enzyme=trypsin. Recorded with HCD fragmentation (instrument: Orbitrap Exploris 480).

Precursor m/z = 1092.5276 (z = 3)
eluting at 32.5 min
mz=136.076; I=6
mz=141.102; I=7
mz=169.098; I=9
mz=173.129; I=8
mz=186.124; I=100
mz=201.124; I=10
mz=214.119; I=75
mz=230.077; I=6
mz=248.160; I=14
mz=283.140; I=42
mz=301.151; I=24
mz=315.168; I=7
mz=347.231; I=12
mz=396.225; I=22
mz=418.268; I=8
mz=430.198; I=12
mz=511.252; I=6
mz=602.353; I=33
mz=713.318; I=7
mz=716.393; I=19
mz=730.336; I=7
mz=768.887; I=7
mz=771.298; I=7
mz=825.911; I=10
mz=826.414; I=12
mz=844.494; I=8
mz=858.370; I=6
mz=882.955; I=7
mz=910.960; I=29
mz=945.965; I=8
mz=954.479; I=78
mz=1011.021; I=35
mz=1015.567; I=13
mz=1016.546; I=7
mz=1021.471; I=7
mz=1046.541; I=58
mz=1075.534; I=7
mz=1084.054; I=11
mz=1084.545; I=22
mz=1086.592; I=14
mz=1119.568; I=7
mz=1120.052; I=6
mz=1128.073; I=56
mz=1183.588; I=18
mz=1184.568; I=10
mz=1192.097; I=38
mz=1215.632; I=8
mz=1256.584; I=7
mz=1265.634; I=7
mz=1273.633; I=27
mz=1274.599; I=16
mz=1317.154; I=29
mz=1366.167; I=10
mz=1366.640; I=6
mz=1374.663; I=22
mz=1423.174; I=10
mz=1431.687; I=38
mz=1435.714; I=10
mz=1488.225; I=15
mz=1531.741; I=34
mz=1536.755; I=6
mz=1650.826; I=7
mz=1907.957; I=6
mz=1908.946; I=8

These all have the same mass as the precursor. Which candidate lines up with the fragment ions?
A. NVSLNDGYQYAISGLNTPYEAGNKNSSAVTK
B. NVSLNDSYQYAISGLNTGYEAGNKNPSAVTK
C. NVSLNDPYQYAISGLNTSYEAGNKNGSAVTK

Best fit: B
The number of matched b and y ions is 10 for A, 31 for B and 11 for C.

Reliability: 90%
Interpreted peaks:
m/z 248.160: y2
m/z 347.231: y3
m/z 418.268: y4
m/z 602.353: y6
m/z 716.393: y7
m/z 844.494: y8
m/z 1015.567: y10
m/z 1086.592: y11
m/z 1215.632: y12
m/z 1435.714: y14
m/z 1536.755: y15
m/z 768.887: y15^2
m/z 1650.826: y16
m/z 825.911: y16^2
m/z 910.960: y18^2
m/z 1907.957: y19
m/z 954.479: y19^2
m/z 1011.021: y20^2
m/z 1046.541: y21^2
m/z 1128.073: y22^2
m/z 1192.097: y23^2
m/z 1273.633: y24^2
m/z 1317.154: y25^2
m/z 1374.663: y26^2
m/z 1431.687: y27^2
m/z 1488.225: y28^2
m/z 1531.741: y29^2
m/z 214.119: b2
m/z 301.151: b3
m/z 730.336: b7
m/z 1021.471: b9
m/z 201.124: y4-NH3^2
m/z 945.965: y19-NH3^2
m/z 1119.568: y22-NH3^2
m/z 1183.588: y23-NH3^2
m/z 1366.167: y26-NH3^2
m/z 1423.174: y27-NH3^2
m/z 283.140: b3-H2O
m/z 396.225: b4-H2O
m/z 511.252: b5-NH3
m/z 713.318: b7-NH3
m/z 186.124: a2
m/z 230.077: int. ND
m/z 315.168: int. SLN
m/z 136.076: immonium Y
m/z 826.414: y16^2 13C
m/z 1908.946: y19 13C